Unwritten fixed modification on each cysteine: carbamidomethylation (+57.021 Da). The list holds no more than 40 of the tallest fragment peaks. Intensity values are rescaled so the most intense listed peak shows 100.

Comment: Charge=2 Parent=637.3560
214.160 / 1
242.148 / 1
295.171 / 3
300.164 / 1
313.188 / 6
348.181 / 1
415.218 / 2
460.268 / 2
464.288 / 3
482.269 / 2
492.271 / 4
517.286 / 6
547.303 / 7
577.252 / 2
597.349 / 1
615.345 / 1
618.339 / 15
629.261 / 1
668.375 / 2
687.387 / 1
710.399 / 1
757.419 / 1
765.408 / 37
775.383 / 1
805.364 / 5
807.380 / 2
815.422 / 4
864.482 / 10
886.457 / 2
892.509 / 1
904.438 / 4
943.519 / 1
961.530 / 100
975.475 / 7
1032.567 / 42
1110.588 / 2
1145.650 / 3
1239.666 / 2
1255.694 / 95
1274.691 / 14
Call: QIAPVFASLAEK 99%
Monoisotopic mass: 1272.7078 Da; Share of listed intensity explained: 59%; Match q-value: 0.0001; Species: Periconia digitata; Order taken from the database: L9-K12
Explained peaks:
ion	m/z
y9	961.53
y10	1032.57
y7	765.41
y6	618.34
y8	864.48
y5	547.30
b3	313.19
b5-NH3	492.27
b3-H2O	295.17
y11	1145.65
b11-NH3	1110.59
y4	460.27
PVFASL internal	615.35
y9-H2O	943.52
b2	242.15

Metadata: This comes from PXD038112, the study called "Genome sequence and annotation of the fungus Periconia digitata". This one is from Periconia digitata. Protein cleavage by trypsin. Acquired on timsTOF Pro.